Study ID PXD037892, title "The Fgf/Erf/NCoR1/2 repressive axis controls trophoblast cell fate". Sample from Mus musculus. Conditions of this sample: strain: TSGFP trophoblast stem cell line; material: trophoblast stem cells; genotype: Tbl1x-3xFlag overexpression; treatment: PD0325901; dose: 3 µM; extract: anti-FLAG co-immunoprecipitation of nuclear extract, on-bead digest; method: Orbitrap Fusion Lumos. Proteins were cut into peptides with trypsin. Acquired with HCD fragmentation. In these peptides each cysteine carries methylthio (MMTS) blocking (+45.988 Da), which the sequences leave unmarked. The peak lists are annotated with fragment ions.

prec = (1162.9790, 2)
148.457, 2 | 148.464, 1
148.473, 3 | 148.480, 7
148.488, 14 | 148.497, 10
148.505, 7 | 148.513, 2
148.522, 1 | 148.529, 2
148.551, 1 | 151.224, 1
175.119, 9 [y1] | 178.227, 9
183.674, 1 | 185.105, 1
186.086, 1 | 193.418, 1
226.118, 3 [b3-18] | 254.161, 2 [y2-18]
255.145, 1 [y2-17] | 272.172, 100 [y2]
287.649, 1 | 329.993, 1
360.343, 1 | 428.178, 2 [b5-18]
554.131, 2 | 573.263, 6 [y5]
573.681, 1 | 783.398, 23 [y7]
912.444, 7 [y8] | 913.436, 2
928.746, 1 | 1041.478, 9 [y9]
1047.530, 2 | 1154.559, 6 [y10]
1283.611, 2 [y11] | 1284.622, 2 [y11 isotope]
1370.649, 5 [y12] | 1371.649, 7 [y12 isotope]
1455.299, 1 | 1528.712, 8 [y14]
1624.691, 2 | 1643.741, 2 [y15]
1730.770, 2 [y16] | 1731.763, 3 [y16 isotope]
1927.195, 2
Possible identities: {"GSVSDCSDGTSELEEPLGEDPR": 0.99}
Molecular formula: C91H145N25O42S2; Calculated monoisotopic mass: 2323.9420 Da; Mass error: +0.6 ppm; Intensity explained: 71%; Backbone bonds with an ion: 12 of 21